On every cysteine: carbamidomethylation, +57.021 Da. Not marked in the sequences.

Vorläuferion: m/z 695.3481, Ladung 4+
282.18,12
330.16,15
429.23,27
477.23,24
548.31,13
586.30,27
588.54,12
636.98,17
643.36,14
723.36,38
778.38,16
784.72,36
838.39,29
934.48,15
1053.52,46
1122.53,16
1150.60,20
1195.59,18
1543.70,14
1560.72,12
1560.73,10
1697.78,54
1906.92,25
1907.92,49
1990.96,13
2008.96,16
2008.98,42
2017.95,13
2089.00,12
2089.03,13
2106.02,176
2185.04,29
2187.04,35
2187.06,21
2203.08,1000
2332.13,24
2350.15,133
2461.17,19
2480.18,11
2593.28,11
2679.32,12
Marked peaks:
| m/z | ion |
|---|---|
| 2203.08 | y18 |
| 2106.02 | y17 |
| 2350.15 | y19 |
| 1697.78 | y13 |
| 1907.92 | y15 |
| 1053.52 | y17^2 |
| 723.36 | y5 |
| 838.39 | y6 |
| 2185.04 | y18-18 |
| 429.23 | b4 |
| 586.30 | y4 |
| 2332.13 | y19-18 |
| 477.23 | int. SLEF |
| 2461.17 | y20-18 |
| 1122.53 | y9 |
| 2008.96 | y16 |
| 1543.70 | y12-17 |
| 643.36 | int. PPTPIH |
| 1990.96 | y16-18 |
| 282.18 | b3-18 |
| 1560.72 | y12 |
| 2089.00 | y17-17 |
| 2679.32 | y22 |
Proposed peptide: VSLEFPPTPIHQYFNGIDHFYTR 0.99
PTMs: none
Chemical formula: C132H184N32O35
Share of listed intensity explained: 84%
Bond coverage: 12 of 22

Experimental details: Sample organism: Chryseobacterium nematophagum. Protease for the digest: trypsin. The experiment used timsTOF HT as its mass spectrometer.